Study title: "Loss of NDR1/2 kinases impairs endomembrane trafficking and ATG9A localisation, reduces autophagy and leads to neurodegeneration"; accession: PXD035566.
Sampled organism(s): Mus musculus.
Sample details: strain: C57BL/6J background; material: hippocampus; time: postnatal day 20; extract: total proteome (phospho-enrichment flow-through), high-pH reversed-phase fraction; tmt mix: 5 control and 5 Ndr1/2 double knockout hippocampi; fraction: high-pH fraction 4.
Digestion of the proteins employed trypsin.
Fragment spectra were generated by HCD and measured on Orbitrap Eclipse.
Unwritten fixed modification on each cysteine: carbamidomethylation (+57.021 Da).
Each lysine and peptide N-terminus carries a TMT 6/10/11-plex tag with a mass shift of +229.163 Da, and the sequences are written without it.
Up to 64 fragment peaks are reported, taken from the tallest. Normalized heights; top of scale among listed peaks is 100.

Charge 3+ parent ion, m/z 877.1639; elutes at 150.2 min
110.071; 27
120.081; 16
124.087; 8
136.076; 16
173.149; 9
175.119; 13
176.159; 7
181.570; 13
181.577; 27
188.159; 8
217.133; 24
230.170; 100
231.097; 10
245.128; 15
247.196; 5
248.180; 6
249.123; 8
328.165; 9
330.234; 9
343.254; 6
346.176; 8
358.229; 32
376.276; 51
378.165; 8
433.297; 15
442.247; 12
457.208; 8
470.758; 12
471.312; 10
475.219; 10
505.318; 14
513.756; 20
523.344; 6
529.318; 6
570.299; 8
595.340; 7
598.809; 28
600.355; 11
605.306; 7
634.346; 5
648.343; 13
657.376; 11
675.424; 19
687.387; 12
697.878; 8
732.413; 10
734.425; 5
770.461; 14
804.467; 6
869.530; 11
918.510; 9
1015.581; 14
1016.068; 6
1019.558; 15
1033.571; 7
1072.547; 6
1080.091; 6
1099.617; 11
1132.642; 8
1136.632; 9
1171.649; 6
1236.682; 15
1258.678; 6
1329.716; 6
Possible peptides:
1) QIEGLVTEVLEREGLTAEGK | 0.99
Modifications: only the fixed ones; Theoretical neutral mass: 2628.4740 Da; Mass error: -1.6 ppm; Intensity explained: 36%; Cleavages seen: 12 of 19; Protein: Protein OS-9 (Os9, Q8K2C7); Residues: 576-595; Species: Mus musculus; Precursor neutral mass: 2628.470 Da; Residues the ladder does not order: T7-E8, V9-E11, E13-L15, T16-E18
Explained peaks:
| m/z | ion |
|---|---|
| 230.170 | whole tag |
| 330.234 | a1 |
| 358.229 | b1 |
| 376.276 | y1 |
| 433.297 | y2 |
| 471.312 | b2 |
| 595.340 | y9^2 |
| 600.355 | b3 |
| 657.376 | b4 |
| 734.425 | y5 |
| 770.461 | b5 |
| 869.530 | b6 |
| 1033.571 | y8 |
| 1080.091 | y18^2 |
| 1099.617 | b8 |
| 1136.632 | y19^2 |
Probable second peptide in the scan: GIEASHSDLGVVFTGVETM(ox)ASYEEVLHLLR/4 at m/z 876.95, with y1 175.119, b3 529.318, b5 687.387, y9 1171.649, y10 1258.678, y11 1329.716